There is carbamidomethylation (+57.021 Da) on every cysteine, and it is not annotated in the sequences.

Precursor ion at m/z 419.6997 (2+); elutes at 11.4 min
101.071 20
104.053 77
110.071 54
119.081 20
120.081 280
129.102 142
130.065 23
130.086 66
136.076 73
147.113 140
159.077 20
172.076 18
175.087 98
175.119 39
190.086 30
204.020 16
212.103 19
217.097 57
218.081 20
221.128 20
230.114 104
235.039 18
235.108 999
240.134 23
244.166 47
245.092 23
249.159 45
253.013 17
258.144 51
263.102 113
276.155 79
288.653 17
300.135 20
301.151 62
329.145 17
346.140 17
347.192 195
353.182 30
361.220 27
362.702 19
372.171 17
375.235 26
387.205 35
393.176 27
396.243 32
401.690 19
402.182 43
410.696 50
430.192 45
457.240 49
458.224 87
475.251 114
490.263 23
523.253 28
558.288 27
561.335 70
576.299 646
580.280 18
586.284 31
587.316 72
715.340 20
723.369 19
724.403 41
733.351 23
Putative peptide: DFTQAEK
Reliability: secure, 99%
Chemical formula: C36H55N9O14; Precursor mass error: -2.4 ppm; Backbone bonds with an ion: 6 of 6; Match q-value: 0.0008
What each peak is:
- Q immonium, 101.07
- F immonium, 120.08
- y1-H2O+, 129.10
- y1-NH3+, 130.09
- y1+, 147.11
- int TQ-H2O, 212.10
- int TQ, 230.11
- a2+, 235.11
- b2-H2O+, 245.09
- y2-H2O+, 258.14
- b2+, 263.10
- y2+, 276.16
- y5++, 288.65
- int TQA, 301.15
- int QAE, 329.15
- b3-H2O+, 346.14
- y3+, 347.19
- y6-H2O++, 353.18
- precursor-H2O++, 410.70
- int TQAE, 430.19
- y4-H2O+, 457.24
- y4-NH3+, 458.22
- y4+, 475.25
- y5-H2O+, 558.29
- y5+, 576.30
- y6+, 723.37

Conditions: Protease for the digest: trypsin. Acquired on Orbitrap Exploris 480 with HCD.